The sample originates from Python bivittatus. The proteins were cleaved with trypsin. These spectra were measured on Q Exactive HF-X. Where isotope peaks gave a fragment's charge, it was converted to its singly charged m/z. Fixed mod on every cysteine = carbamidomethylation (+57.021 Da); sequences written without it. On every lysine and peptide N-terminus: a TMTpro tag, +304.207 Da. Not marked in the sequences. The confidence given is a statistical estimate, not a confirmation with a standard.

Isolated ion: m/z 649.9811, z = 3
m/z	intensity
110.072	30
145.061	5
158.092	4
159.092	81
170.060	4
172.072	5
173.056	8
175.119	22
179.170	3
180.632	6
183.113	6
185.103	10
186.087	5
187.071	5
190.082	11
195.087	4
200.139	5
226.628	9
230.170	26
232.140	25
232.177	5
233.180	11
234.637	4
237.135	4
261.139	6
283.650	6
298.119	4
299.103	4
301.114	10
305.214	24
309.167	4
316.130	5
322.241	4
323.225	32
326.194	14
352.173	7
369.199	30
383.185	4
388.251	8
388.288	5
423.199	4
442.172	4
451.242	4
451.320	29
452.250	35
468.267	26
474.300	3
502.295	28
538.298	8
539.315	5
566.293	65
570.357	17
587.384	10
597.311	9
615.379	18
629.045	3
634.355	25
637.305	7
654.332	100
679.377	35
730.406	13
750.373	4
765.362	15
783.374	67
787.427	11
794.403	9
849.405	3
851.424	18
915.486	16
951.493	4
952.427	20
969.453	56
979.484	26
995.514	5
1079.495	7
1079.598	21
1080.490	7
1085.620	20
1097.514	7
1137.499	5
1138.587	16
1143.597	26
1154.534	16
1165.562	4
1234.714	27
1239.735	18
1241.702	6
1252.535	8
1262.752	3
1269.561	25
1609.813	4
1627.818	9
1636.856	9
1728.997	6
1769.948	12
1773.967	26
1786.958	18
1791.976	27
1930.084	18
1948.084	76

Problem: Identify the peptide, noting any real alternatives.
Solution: M[Oxidation]NIN[Deamidated]GQWEGEVHGR (confident)

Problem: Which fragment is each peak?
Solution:
  654.332 y6+
  159.092 immonium W
  783.374 y7+
  566.293 b2+
  969.453 y8+
  679.377 b3+
  452.250 b1+
  369.199 y3+
  110.072 immonium H
  502.295 b2-CH4SO+
  979.484 b6+
  468.267 y4+
  232.140 y2+
  1269.561 y11+
  305.214 tag ion
  175.119 y1+
  952.427 y8-NH3+
  615.379 b3-CH4SO+
  851.424 b5+
  915.486 b6-CH4SO+
  1154.534 y10+
  765.362 y7-H2O+
  730.406 b4-CH4SO+
  787.427 b5-CH4SO+
  185.103 y3++
  301.114 int(N[Deamidated]GQ)
  794.403 b4+
  597.311 y5+
  1252.535 y11-NH3+
  173.056 int(N[Deamidated]G)
  538.298 a2+
  352.173 y3-NH3+
  1097.514 y9+
  1080.490 y9-NH3+
  1079.495 y9-H2O+
  637.305 y6-NH3+
  145.061 int(N[Deamidated]G-CO)
  316.130 int(WE)
  1137.499 y10-NH3+
  186.087 int(GQ)
  187.071 int(EG)
  423.199 int(GEVH)
  1165.562 b7+
  298.119 int(WE-H2O)
  234.637 y4++
  237.135 int(VH)
  383.185 y7-H2O++
  195.087 int(HG)
  951.493 a6+
  158.092 y1-NH3+
  451.242 y4-NH3+

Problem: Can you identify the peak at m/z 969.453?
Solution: Peak at m/z 969.453, assigned y8+: the last 8 residues (WEGEVHGR), charge 1+.

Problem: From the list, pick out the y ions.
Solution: y1, y2, y3, y4, y5, y6, y7, y8, y9, y10 and y11.

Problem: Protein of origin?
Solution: Crk-like protein (LOC103066707, A0A9F5J8H8), residues 197 to 210.

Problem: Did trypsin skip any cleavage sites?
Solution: None were missed.